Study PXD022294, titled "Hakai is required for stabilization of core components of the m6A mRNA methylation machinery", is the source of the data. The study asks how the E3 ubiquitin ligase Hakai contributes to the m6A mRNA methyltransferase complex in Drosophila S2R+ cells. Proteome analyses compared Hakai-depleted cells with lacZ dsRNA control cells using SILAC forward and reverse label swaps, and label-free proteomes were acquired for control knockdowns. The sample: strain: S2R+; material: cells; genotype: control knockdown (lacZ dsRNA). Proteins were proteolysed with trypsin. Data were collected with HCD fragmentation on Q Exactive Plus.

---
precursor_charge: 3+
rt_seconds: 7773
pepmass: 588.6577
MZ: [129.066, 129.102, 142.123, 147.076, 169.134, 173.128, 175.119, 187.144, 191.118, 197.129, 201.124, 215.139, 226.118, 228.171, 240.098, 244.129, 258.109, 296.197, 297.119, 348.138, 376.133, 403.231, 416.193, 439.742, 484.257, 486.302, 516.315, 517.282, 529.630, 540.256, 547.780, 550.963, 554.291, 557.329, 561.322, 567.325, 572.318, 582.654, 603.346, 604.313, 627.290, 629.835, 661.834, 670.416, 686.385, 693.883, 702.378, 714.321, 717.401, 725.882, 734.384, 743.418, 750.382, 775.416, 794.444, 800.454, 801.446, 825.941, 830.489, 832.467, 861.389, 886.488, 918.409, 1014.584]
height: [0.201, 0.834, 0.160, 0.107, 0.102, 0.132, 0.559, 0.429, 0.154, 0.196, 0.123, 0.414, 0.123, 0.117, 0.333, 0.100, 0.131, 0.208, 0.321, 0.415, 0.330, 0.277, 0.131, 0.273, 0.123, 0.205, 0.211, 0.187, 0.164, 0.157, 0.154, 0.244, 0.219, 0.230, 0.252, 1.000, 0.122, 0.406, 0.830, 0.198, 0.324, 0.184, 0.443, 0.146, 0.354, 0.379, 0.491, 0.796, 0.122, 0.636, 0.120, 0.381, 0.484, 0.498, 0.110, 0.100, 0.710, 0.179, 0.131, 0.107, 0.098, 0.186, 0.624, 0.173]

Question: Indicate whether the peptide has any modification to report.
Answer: Yes. On the peptide: oxidation on M10.

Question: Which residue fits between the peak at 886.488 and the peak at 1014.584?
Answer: That is a gap of 128.096, so it matches lysine (K) (residue mass 128.095).

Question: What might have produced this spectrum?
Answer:
1) LTVKDITDKM(+15.99)SLLDR (0.99)

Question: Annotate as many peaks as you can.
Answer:
567.325: prec-CH4SO 3+
603.346: y5
725.882: y12 2+
175.119: y1
775.416: y13 2+
750.382: y6
661.834: y11 2+
187.144: a2
215.139: b2
582.654: prec-H2O 3+
743.418: y13-CH4SO 2+
693.883: y12-CH4SO 2+
686.385: y6-CH4SO
403.231: y3
439.742: y7 2+
550.963: y14 3+
557.329: b5
516.315: y4
296.197: b3-H2O
197.129: b2-H2O
517.282: y13 3+
886.488: b8
629.835: y11-CH4SO 2+
825.941: y14 2+
1014.584: b9
547.780: y9 2+
670.416: b6
484.257: y12 3+